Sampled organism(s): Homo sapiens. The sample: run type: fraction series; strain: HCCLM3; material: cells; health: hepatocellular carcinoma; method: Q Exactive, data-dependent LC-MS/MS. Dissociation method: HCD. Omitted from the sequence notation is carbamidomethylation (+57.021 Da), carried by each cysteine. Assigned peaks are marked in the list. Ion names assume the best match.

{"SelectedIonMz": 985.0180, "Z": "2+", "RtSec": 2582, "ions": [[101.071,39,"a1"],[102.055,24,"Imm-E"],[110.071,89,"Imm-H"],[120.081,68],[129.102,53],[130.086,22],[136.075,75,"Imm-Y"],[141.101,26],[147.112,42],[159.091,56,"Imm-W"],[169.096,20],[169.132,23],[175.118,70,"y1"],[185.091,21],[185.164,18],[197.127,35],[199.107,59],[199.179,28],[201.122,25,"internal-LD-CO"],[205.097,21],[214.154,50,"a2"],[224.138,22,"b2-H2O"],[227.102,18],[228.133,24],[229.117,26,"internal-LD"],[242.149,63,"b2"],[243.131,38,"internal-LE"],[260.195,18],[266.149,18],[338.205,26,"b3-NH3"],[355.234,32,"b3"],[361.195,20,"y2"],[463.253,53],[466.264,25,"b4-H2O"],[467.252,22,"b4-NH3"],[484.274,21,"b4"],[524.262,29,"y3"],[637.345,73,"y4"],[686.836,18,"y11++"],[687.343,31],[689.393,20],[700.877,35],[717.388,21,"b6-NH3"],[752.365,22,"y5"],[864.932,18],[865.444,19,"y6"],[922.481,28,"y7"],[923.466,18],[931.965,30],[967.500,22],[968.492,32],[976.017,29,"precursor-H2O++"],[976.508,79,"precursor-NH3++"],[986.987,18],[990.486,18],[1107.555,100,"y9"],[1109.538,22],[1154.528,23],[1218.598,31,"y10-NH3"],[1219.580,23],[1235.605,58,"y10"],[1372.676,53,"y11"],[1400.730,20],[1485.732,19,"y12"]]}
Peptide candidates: {"QLLELHQGQGLDIYWR": "99%"}
Explained intensity: 59%
Cleavages seen: 13 of 15
Source protein: Geranylgeranyl pyrophosphate synthase (GGPS1, O95749)
Residues: 118-133
Protein's organism: Homo sapiens
Measured neutral mass: 1968.021 Da
Residues whose order the peaks leave open: Q1-L2, G8-Q9